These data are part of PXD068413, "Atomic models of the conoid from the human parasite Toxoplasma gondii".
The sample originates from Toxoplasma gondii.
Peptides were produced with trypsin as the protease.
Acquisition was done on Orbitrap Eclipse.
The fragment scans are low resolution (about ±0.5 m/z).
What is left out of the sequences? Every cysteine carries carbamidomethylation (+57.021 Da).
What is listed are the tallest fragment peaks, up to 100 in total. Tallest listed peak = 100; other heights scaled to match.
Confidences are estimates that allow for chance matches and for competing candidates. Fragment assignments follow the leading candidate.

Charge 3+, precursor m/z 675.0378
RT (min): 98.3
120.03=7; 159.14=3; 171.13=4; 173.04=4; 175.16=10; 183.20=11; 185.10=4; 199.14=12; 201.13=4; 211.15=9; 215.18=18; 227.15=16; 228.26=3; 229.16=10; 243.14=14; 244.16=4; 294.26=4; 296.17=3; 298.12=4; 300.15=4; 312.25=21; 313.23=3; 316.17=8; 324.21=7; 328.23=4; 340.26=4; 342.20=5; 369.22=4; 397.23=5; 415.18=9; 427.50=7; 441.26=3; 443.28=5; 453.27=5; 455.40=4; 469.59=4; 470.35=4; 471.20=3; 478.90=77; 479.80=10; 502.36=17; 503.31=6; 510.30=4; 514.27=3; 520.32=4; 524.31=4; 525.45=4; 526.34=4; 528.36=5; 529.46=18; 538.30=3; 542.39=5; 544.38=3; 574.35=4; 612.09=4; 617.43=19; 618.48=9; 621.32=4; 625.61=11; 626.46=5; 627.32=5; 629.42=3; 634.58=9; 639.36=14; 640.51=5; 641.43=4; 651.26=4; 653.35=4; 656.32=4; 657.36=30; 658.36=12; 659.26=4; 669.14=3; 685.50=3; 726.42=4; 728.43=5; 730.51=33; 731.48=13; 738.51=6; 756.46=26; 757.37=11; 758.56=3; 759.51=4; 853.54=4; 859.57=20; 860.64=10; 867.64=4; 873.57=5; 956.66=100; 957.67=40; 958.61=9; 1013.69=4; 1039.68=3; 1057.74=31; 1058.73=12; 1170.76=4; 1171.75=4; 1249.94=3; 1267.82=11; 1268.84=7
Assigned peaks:
m/z 175.16: y1 +R
m/z 502.36: y4 +TLI
m/z 617.43: y5 +D
m/z 730.51: y6 +L
m/z 859.57: y7 +E
m/z 956.66: y8 +P
m/z 478.90: y8²⁺
m/z 1057.74: y9 +T
m/z 529.46: y9²⁺
m/z 1170.76: y10 +I
m/z 1267.82: y11 +P
m/z 634.58: y11²⁺
m/z 243.14: b2 +EL
m/z 342.20: b3 +V
m/z 542.39: b5 +EA
m/z 657.36: b6 +D
m/z 756.46: b7 +V
m/z 853.54: b8 +P
m/z 625.61: y11-H2O²⁺
m/z 324.21: b3-H2O
m/z 453.27: b4-H2O
m/z 524.31: b5-H2O
m/z 639.36: b6-H2O
m/z 215.18: a2
m/z 503.31: y4 M+1
m/z 618.48: y5 M+1
m/z 640.51: b6-H2O M+1
m/z 658.36: b6 M+1
m/z 731.48: y6 M+1
m/z 757.37: b7 M+1
m/z 860.64: y7 M+1
m/z 957.67: y8 M+1
m/z 1058.73: y9 M+1
m/z 1171.75: y10 M+1
m/z 1268.84: y11 M+1
ID: ELVEADVPITPELDTLIR, 99%
Elemental formula: C90H151N21O31; Calculated mass: 2022.0885 Da; Precursor mass error: +1.5 ppm; Cleavages seen: 13 of 17; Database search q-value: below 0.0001; From protein: Uncharacterized protein (TGME49_246720, A0A125YIW9); Residues: 337-354; Order not shown by the fragments: E1-L2, E4-A5, T15-I17